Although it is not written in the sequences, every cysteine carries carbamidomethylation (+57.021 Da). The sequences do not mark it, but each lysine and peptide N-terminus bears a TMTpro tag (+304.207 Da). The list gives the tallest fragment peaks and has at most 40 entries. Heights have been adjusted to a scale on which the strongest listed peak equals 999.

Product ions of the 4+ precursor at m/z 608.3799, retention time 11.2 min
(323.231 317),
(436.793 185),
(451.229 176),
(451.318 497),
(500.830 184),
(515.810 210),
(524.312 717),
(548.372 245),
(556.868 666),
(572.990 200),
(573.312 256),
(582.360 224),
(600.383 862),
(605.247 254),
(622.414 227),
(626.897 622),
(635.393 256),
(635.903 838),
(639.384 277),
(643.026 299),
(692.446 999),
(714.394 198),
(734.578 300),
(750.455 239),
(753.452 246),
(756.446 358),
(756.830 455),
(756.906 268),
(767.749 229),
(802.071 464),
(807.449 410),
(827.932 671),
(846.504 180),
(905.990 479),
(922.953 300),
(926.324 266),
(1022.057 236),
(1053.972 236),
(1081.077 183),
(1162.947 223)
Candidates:
1. KYVISAIPPTLGMK [99%]
Modified residues: only the fixed ones | Formula: C95[13C]21H195N19[15N]6O27S | Intensity explained: 39% | Protein's organism: Homo sapiens | Cleavage: one end was not made by the enzyme
Annotation:
692.45  b7++
600.38  b5++
635.90  b6++
524.31  y7++
556.87  b4++
626.90  b6-H2O++
451.32  y1+
639.38  y3+
582.36  y2+

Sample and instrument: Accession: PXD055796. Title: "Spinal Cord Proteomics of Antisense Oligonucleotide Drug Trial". Source organism: Homo sapiens. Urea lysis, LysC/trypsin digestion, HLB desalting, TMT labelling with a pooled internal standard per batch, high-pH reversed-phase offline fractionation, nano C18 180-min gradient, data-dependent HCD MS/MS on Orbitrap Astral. Protease used: trypsin. Instrument: Orbitrap Astral, HCD.